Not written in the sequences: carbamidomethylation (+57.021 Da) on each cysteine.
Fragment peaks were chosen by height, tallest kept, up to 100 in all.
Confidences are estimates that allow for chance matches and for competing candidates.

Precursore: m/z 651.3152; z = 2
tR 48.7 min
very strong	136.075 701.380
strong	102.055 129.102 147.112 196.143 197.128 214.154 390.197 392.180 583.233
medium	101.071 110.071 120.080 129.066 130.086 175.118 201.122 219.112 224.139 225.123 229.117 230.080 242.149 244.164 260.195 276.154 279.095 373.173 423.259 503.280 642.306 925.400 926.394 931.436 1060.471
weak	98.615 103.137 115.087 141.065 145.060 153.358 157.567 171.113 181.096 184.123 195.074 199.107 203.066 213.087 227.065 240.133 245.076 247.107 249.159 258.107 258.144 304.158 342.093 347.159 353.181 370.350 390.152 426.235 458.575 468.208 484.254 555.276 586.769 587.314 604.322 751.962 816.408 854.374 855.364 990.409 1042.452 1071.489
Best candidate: QLEDDPTLNEK
Reliability: high, 99%
Intensity explained: 51%; Backbone bonds with an ion: 9 of 10; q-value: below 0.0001; Protein's organism: Mytilus edulis; Neutral mass: 1300.616 Da; Order taken from the database: Q1-L2
Interpreted peaks: [(101.071, "a1"), (102.055, "immonium E"), (129.102, "y1-H2O"), (130.086, "y1-NH3"), (147.112, "y1"), (171.113, "internal PT-CO"), (181.096, "internal PT-H2O"), (199.107, "internal PT"), (213.087, "internal DP"), (214.154, "a2"), (224.139, "b2-H2O"), (225.123, "b2-NH3"), (227.065, "internal ED-H2O"), (242.149, "b2"), (245.076, "internal ED"), (258.144, "y2-H2O"), (276.154, "y2"), (353.181, "b3-H2O"), (373.173, "y3-NH3"), (390.197, "y3"), (426.235, "internal PTLN"), (468.208, "b4-H2O"), (503.280, "y4"), (555.276, "internal PTLNE"), (583.233, "b5-H2O"), (604.322, "y5"), (642.306, "precursor-H2O++"), (701.380, "y6"), (816.408, "y7"), (931.436, "y8"), (1060.471, "y9")]

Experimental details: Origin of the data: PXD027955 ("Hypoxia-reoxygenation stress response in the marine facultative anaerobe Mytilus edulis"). Material from Mytilus edulis was analysed. Sample conditions: material: digestive gland mitochondria; extract: phosphoprotein enrichment; treatment: normoxic control. Peptides were produced with trypsin as the protease. The peptides were measured on Q Exactive.